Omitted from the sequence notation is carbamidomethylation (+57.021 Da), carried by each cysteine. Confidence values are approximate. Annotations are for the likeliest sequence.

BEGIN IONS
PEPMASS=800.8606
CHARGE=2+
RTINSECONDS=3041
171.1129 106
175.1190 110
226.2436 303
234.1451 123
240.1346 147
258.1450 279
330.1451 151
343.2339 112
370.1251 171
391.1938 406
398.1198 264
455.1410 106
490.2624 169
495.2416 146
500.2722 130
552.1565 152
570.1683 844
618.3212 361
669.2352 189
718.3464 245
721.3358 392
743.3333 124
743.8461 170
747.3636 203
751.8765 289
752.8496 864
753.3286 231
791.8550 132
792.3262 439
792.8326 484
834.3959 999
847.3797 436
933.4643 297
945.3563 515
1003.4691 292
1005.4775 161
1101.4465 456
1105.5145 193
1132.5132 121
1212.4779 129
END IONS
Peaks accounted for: 171.11 -> b2 | 234.15 -> y2 | 240.13 -> b3-H2O | 258.15 -> b3 | 495.24 -> y5 | 500.27 -> b5 | 721.34 -> y7 | 751.88 -> parent-H3PO4²⁺ | 791.86 -> parent-H2O²⁺ | 847.38 -> y9-H3PO4 | 945.36 -> y9 | 1003.47 -> y11-H3PO4 | 1101.45 -> y11 | 1132.51 -> y12-H3PO4 | 1212.48 -> y12-H2O
Putative peptide: LGSLEGVGS(ph)PESSSSK
Probability: 99%
Modified residues: phosphorylation on S9; Mass error: +2.3 ppm; Explained intensity: 32%; Cleavages seen: 7 of 15; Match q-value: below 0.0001; Observed mass: 1599.707 Da

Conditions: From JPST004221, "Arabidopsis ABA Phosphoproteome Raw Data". The analysed material came from Arabidopsis thaliana. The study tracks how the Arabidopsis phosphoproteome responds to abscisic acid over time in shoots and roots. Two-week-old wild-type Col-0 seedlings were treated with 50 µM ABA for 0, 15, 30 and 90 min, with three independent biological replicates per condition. Sample details: strain: Col-0; genotype: wild type; material: shoot; treatment: abscisic acid (ABA); dose: 50 µM; time: 90 min; extract: phosphopeptide enrichment (HAMMOC). Proteins were digested with trypsin. The peptide ions were fragmented by HCD; the mass spectrometer was Q Exactive.